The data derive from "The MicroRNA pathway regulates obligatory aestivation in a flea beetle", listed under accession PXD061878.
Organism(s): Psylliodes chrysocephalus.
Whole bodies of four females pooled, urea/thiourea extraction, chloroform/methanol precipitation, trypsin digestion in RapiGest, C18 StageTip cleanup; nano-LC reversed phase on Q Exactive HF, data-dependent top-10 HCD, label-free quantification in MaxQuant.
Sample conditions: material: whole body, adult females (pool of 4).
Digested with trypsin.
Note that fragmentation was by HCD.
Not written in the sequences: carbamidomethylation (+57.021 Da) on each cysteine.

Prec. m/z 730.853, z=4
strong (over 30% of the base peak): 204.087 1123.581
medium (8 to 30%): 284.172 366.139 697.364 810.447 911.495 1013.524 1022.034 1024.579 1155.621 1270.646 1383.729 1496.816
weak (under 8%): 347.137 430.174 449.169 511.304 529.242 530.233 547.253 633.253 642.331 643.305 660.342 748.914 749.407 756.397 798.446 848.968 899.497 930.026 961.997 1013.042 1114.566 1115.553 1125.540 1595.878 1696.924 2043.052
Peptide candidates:
- MNTTVLLDMITLGENIHK carrying about 876 Da of N-glycan of unsettled composition, taking the precursor as the M+1 isotope peak (confidence 0.90)
Precursor neutral mass: 2919.383 Da
Peak labels: oxonium HexNAc = 204.09; y2 = 284.17; b3 = 347.14; oxonium HexHexNAc = 366.14; b4-H2O = 430.17; y4 = 511.30; b5-H2O = 529.24; b5-NH3 = 530.23; b5 = 547.25; b6-H2O = 642.33; b6 = 660.34; y6 = 697.36; y13^2+ = 748.91; b7-NH3 = 756.40; y14^2+ = 798.45; y7 = 810.45; y15^2+ = 848.97; y16^2+ = 899.50; y8 = 911.50; Y0^2+ = 1022.03; y9 = 1024.58; b10-H2O = 1114.57; b10-NH3 = 1115.55; Y1^2+ = 1123.58; y10 = 1155.62; y11 = 1270.65; y12 = 1383.73; y13 = 1496.82; y14 = 1595.88; y15 = 1696.92; Y0 = 2043.05